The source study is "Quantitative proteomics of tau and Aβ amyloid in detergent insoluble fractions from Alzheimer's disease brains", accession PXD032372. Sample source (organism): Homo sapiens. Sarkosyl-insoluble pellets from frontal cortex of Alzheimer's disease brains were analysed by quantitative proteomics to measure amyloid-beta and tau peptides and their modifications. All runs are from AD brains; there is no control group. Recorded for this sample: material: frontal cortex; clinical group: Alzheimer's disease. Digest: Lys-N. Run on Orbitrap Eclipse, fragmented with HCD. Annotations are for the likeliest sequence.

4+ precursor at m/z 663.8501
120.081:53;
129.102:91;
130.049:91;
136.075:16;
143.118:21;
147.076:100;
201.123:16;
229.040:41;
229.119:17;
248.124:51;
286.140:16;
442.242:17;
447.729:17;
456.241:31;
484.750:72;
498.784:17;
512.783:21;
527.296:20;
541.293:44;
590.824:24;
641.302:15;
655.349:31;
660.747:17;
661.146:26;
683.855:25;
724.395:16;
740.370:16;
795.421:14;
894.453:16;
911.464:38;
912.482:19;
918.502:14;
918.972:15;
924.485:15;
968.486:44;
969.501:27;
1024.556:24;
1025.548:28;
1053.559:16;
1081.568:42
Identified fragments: y1 = 147.076, y1-NH3 = 130.049, b8^2 = 484.750, immonium F = 120.081, y2 = 248.124, b8 = 968.486, b9^2 = 541.293, b9 = 1081.568, b7 = 911.464, b11^2 = 655.349, b7^2 = 456.241, b12^2 = 683.855, y10-H2O = 1024.556, b10^2 = 590.824, y10-H2O^2 = 512.783, VE internal = 229.119, b7-NH3^2 = 447.729, b7-NH3 = 894.453, VEG internal = 286.140, TV internal = 201.123, y9-NH3 = 924.485
Best candidate: KVIH(cam)DNFGIVEGLMTTVHAITATQ
Probability correct: 20%
Competing matches: KVIHD(cam)NFGIVEGLMTTVHAITATQ, 10%; (cam)-KVIHDNFGIVEGLMTTVHAITATQ, 10%; anything else, 60%
Observed mass: 2651.371 Da